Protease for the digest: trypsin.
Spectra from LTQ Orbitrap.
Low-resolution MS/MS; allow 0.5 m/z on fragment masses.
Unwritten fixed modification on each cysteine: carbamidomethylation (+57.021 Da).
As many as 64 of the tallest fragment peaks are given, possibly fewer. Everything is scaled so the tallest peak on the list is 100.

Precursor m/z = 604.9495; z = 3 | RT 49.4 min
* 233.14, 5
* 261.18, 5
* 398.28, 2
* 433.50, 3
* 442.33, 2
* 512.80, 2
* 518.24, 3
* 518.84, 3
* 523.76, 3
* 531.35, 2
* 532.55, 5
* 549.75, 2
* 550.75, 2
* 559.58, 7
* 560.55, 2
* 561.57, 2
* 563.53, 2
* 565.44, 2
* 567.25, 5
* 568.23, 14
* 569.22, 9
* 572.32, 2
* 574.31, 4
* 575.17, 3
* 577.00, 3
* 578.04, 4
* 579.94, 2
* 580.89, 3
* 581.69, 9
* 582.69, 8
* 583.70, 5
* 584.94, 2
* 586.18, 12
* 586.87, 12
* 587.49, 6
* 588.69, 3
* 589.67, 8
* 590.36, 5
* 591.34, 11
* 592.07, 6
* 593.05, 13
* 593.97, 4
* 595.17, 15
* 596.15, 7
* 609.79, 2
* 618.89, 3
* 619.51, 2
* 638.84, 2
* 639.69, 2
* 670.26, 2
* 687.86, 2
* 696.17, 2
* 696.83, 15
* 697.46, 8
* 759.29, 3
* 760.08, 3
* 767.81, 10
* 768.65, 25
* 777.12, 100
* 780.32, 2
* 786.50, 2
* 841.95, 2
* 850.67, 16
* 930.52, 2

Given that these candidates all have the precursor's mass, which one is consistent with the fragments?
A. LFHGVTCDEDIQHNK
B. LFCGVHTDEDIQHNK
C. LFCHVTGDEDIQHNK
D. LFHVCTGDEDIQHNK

Option B: LFCGVHTDEDIQHNK.

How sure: very high, 99%
Marked peaks:
233.14 a2+
618.89 y10++
696.83 y12++
767.81 b13-H2O++ or y13-H2O++
768.65 b13-NH3++ or y13-NH3++
777.12 y13++ or b13++
850.67 y14++
930.52 b8+